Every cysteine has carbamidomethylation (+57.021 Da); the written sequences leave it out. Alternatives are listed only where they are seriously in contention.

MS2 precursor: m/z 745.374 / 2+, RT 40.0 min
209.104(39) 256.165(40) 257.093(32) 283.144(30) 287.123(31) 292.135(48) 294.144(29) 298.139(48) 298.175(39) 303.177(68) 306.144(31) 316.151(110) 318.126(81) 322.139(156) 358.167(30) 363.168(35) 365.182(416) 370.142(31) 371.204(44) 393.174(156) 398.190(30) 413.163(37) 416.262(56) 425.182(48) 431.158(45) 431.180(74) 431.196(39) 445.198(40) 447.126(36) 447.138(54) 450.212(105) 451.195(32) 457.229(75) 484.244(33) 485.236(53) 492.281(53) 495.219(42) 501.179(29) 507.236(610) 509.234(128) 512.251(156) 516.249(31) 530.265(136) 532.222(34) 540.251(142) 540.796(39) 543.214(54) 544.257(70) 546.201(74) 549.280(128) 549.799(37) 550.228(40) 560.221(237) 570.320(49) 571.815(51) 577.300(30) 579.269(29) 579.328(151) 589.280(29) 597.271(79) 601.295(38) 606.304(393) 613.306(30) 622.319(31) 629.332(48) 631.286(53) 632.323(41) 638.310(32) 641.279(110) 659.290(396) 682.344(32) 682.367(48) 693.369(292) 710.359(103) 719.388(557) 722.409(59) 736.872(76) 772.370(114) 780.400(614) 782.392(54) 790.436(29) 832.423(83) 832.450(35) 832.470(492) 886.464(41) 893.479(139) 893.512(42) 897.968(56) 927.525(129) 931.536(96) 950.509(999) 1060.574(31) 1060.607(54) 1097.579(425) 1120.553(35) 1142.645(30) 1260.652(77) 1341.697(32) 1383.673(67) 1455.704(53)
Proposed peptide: ATGYFGLSNYLGAR (confidence 0.99)
PTMs: none; Matched intensity: 40%; Protein: Polysaccharide deacetylase cpaM (cpaM, A0A0H3CCI5); Organism: Caulobacter vibrioides; Measured neutral mass: 1488.733 Da; Residues the ladder does not order: A1-G3, G12-R14
Matched peaks: {"y(3)": 303.177, "int(TGY)": 322.139, "a(4)": 365.182, "b(4)": 393.174, "y(4)": 416.262, "int(GYFG)": 425.182, "a(5)": 512.251, "b(5)": 540.251, "y(10)²⁺": 549.280, "y(5)": 579.328, "b(6)": 597.271, "y(11)-NH3²⁺": 622.319, "y(6)": 693.369, "b(7)": 710.359, "precursor-NH3²⁺": 736.872, "y(7)": 780.400, "y(8)": 893.479, "y(9)": 950.509, "y(10)": 1097.579, "y(11)": 1260.652}
Likely interfering peptide: SDIDEVILVGGMSR, charge 2, m/z 745.88; its peaks: b(3) 316.151, b(4) 431.180, y(4) 450.212, y(5) 507.236, b(5) 560.221, y(6) 606.304, b(6) 659.290, y(7) 719.388, b(7) 772.370, y(8) 832.470, y(9) 931.536

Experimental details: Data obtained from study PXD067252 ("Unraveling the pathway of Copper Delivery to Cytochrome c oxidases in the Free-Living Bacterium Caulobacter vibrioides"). The sample originates from Caulobacter vibrioides NA1000. The sample: strain: NA1000; material: whole cells. Protease used: trypsin. Instrument | timsTOF Pro.